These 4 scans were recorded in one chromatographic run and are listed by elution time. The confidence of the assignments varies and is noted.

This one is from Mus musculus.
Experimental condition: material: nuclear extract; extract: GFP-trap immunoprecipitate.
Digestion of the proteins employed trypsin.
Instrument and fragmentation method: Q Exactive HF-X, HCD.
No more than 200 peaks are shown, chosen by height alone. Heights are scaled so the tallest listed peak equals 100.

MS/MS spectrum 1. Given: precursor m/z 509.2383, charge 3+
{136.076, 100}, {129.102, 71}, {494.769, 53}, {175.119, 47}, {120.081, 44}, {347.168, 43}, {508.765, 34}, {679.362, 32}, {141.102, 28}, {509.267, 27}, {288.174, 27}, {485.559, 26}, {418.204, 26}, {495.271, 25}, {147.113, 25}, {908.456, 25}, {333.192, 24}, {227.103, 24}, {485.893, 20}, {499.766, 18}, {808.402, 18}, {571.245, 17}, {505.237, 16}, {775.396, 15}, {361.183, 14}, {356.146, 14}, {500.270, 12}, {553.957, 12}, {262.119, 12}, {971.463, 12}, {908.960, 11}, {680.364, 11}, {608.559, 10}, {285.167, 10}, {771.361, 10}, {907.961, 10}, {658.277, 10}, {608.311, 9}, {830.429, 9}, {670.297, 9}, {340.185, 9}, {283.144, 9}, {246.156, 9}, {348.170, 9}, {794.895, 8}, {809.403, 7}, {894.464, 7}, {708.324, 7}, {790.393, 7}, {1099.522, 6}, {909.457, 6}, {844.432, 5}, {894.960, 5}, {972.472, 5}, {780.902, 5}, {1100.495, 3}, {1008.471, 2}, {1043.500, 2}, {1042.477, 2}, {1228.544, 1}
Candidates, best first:
  APEEGAYESMKWK 0.99
Bonds covered: 7 of 12
Order not shown by the fragments: P2-E4, G5-A6, S9-K11
Assigned peaks:
  129.102 y1-H2O
  136.076 Y immonium
  141.102 a2
  147.113 y1
  333.192 y2
  340.185 y5++
  356.146 internal PEE
  485.559 y12+++
  485.893 y12+++ M+1
  670.297 y11-H2O++
  679.362 y5
  680.364 y5 M+1
  790.393 y6-H2O
  808.402 y6
  809.403 y6 M+1
  971.463 y7
  972.472 y7 M+1
  1099.522 y9

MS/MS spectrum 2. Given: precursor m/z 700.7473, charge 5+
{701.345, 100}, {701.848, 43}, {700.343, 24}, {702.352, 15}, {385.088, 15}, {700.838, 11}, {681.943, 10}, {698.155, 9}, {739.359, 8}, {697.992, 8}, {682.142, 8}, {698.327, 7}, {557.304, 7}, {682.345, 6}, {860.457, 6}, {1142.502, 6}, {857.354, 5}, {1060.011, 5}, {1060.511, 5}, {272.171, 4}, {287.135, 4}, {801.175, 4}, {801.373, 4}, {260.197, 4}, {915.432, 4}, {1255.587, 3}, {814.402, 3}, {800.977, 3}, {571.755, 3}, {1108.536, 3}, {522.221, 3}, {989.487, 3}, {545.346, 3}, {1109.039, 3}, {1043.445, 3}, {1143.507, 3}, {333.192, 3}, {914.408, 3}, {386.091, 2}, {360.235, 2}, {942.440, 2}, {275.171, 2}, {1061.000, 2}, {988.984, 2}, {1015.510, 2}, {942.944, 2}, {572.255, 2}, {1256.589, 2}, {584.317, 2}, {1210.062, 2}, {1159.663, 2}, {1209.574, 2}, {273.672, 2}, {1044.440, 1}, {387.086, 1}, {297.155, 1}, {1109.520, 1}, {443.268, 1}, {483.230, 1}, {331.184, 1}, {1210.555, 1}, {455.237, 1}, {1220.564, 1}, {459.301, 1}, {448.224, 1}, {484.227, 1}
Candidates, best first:
  AGPAWMVTRSEGHEEKPLPPAQSQTQEGGPAAGK 0.60
  another sequence or form 0.40
Assigned peaks:
  275.171 y3
  297.155 b4
  443.268 y5
  455.237 a5
  483.230 b5
  557.304 y7
  814.402 b8
  988.984 b18++
  989.487 b18++ M+1

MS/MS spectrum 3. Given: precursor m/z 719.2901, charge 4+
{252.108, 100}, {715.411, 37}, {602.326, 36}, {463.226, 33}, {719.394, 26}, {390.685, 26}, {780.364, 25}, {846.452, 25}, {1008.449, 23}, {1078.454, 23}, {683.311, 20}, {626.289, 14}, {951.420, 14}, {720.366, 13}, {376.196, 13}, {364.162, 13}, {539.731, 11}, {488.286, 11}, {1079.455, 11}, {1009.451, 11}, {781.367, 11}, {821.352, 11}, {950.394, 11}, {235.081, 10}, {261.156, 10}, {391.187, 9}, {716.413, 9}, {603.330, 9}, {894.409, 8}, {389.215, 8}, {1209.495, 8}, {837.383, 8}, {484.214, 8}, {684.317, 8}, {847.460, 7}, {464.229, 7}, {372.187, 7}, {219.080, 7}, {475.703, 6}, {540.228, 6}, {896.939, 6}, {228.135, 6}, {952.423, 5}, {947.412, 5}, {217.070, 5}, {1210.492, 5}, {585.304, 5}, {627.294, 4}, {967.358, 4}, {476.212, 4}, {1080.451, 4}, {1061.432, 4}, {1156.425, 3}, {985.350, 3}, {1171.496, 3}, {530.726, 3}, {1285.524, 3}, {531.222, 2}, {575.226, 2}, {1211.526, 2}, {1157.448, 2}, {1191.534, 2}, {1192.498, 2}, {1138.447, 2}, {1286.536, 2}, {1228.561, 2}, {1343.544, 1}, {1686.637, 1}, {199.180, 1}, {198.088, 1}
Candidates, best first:
  GGGGYGGSGDGYNGFGNDGGYGGGGPGYSGGSR 0.90
Bonds covered: 12 of 32
Order not shown by the fragments: G1-Y12, N13-G14, F15-G20, G30-R33
Assigned peaks:
  376.196 y4
  390.685 y8++
  391.187 y8++ M+1
  463.226 y5
  464.229 y5 M+1
  476.212 y11++
  575.226 b8-H2O
  626.289 y6
  627.294 y6 M+1
  683.311 y7
  684.317 y7 M+1
  780.364 y8
  781.367 y8 M+1
  837.383 y9
  894.409 y10
  951.420 y11
  952.423 y11 M+1
  967.358 b12-H2O
  985.350 b12
  1008.449 y12
  1009.451 y12 M+1
  1156.425 b14
  1171.496 y13
  1343.544 y30-NH3++

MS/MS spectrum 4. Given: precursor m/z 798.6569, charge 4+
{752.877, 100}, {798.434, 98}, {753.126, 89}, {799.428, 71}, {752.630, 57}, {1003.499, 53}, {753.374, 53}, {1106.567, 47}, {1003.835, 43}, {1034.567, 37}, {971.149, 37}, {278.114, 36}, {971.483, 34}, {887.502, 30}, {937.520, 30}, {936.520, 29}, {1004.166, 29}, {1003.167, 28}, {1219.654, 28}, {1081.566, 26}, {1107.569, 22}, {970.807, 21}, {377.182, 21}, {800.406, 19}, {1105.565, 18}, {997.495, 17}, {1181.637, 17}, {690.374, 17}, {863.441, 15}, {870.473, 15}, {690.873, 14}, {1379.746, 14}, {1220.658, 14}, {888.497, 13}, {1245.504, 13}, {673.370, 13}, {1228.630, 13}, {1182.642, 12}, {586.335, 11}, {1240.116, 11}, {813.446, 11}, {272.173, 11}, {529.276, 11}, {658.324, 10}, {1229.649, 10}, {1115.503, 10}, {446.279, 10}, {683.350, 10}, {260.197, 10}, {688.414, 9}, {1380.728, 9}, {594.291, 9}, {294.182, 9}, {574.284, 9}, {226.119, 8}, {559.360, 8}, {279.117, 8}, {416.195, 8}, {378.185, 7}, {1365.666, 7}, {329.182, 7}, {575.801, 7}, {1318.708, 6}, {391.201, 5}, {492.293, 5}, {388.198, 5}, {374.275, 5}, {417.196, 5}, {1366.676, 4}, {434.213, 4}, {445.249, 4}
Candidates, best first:
  ALPGGGFIEEEKDELLQHFSATNQASKFK 0.90
Bonds covered: 7 of 28
Order not shown by the fragments: A1-L2, G4-I8, E9-K12, D13-Q17, H18-F19, S20-K27, F28-K29
Assigned peaks:
  294.182 y2
  683.350 y12++
  752.630 y27++++
  752.877 y27++++ M+1
  753.126 y27++++ M+2
  753.374 y27++++ M+3
  970.807 y26+++
  971.149 y26+++ M+1
  971.483 y26+++ M+2
  1003.167 y27+++
  1003.499 y27+++ M+1
  1003.835 y27+++ M+2
  1004.166 y27+++ M+3
  1081.566 y10
  1228.630 b12
  1240.116 y21++
Another precursor seems to contribute: VKESQTPASSPTFFQAELWIK (3+, m/z 798.75): y2 260.197, y3 446.279, y4 559.360, y7 887.502, y8 1034.567, y9 1181.637, y11 1379.746